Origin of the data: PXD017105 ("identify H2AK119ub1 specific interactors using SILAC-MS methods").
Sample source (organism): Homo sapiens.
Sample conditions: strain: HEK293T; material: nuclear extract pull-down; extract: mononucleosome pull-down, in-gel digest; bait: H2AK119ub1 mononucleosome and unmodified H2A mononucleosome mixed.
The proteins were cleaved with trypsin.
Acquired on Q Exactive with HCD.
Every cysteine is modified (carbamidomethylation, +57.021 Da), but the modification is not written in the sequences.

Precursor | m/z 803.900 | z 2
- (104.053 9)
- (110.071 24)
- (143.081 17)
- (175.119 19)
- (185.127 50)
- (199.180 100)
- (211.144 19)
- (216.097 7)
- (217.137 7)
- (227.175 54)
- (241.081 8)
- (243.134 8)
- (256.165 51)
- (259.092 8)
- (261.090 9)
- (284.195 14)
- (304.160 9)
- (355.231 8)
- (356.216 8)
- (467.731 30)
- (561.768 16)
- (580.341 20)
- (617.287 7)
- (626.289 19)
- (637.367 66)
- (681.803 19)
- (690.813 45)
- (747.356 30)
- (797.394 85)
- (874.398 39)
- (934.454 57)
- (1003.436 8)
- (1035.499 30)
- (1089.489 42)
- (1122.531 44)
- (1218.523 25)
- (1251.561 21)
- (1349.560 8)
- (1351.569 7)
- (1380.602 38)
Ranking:
* IIEESTHCGPQAVR(+10) (prob. 99%)
Chemical formula: C60[13C]6H109N17[15N]4O23S; Theoretical neutral mass: 1605.7809 Da; Explained intensity: 74%; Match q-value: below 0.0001; Species: Homo sapiens; Precursor neutral mass: 1605.785 Da; Stretches of unproven order: P10-Q11
Annotated peaks: 185.127 y1, 284.195 y2, 355.231 y3, 580.341 y5, 637.367 y6, 797.394 y7, 934.454 y8, 467.731 y8^2, 1035.499 y9, 1122.531 y10, 561.768 y10^2, 1251.561 y11, 626.289 y11^2, 1380.602 y12, 690.813 y12^2, 747.356 y13^2, 227.175 b2, 356.216 b3, 617.287 y11-18^2, 681.803 y12-18^2, 199.180 a2, 241.081 internal-EE-18, 243.134 internal-IE, 259.092 internal-EE, 110.071 imm. H